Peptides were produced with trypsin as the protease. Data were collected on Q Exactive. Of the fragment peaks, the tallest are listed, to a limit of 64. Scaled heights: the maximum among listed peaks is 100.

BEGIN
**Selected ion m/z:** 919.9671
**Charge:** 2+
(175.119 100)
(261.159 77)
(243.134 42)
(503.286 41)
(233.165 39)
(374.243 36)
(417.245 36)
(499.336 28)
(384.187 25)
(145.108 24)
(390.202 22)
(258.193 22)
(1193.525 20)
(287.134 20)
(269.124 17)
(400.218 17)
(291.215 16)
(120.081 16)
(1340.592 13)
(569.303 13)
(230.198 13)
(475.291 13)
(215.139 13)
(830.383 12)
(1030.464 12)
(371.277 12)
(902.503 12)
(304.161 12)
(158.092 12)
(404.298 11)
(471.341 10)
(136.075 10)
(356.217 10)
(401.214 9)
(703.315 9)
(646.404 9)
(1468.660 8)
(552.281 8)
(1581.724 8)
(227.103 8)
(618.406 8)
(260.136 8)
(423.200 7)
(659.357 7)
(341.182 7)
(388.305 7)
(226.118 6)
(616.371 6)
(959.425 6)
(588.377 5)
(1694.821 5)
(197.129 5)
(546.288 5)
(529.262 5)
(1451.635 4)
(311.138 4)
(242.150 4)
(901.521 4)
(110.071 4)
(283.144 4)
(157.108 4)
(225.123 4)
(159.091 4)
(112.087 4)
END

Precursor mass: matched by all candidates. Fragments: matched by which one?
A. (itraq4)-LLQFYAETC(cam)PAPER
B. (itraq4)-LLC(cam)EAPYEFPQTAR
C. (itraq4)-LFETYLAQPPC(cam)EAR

Answer: A, (itraq4)-LLQFYAETC(cam)PAPER. b and y ions that find a matching peak: 15 for A, 5 for B and 3 for C.

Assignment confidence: very high
Identified fragments: 112.087 (imm(R-17)); 120.081 (imm(F)); 136.075 (imm(Y)); 145.108 (tag ion); 157.108 (y1-18); 158.092 (y1-17); 175.119 (y1); 227.103 (int. PE); 230.198 (a1); 242.150 (int. LQ); 258.193 (b1); 283.144 (int. FY-28); 287.134 (y2-17); 304.161 (y2); 311.138 (int. FY); 371.277 (b2); 384.187 (y3-17); 401.214 (y3); 471.341 (a3); 499.336 (b3); 552.281 (y5-17); 569.303 (y5); 618.406 (a4); 646.404 (b4); 830.383 (y7); 959.425 (y8); 1030.464 (y9); 1193.525 (y10); 1340.592 (y11); 1451.635 (y12-17); 1468.660 (y12); 1581.724 (y13)